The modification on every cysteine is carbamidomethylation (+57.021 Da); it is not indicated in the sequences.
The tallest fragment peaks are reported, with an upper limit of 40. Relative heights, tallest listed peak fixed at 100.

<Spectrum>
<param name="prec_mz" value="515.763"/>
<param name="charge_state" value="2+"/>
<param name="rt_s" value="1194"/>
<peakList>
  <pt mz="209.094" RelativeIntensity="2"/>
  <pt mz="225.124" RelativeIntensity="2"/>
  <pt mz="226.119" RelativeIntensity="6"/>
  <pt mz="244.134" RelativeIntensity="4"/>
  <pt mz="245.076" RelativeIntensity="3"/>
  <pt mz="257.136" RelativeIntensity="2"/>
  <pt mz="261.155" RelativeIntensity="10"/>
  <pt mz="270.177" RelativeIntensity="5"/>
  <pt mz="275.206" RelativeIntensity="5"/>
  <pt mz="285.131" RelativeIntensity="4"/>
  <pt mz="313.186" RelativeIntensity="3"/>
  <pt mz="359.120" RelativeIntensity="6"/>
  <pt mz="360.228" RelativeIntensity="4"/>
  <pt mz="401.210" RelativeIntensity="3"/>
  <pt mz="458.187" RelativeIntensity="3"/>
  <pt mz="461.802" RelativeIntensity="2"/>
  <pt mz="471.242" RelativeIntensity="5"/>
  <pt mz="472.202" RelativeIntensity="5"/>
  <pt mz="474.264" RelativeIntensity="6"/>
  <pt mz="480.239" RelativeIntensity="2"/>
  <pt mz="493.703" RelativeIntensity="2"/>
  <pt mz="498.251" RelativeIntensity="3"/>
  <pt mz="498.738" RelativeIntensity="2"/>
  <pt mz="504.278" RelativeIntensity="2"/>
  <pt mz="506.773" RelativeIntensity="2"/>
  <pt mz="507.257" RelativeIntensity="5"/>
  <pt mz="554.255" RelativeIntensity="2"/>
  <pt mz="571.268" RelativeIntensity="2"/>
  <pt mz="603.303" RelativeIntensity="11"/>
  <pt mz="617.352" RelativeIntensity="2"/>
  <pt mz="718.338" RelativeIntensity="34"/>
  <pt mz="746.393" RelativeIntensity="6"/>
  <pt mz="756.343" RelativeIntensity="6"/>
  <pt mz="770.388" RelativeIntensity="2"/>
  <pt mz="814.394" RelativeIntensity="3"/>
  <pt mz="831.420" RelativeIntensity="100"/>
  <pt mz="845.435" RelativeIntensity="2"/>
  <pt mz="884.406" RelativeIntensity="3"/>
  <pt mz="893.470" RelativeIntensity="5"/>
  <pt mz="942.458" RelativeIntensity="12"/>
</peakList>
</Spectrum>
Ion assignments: 261.155 [y(2)], 360.228 [y(3)], 474.264 [y(4)], 603.303 [y(5)], 718.338 [y(6)], 831.420 [y(7)], 480.239 [y(8)^2], 313.186 [b(3)], 884.406 [b(8)], 244.134 [y(2)-NH3], 814.394 [y(7)-NH3], 942.458 [y(8)-NH3], 471.242 [y(8)-H2O^2], 245.076 [int(DE)], 359.120 [int(DEN)], 458.187 [int(DENV)], 472.202 [int(LDEN)]
Candidate: AQLDENVNK
Match confidence: 99%
Mods: none
Monoisotopic mass: 1029.5091 Da
Bonds covered: 8 of 8
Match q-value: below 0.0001
Order not shown by the fragments: none

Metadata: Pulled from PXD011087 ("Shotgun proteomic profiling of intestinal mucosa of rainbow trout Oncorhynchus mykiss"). Organism of origin: Oncorhynchus mykiss. Experimental condition: material: posterior intestinal mucosa; treatment: Yersinia ruckeri biotype 2 (A7959-11) bath exposure; time: 3 days post exposure; extract: FASP tryptic digest. Cleavage enzyme: trypsin. Instrument of acquisition: TripleTOF 5600.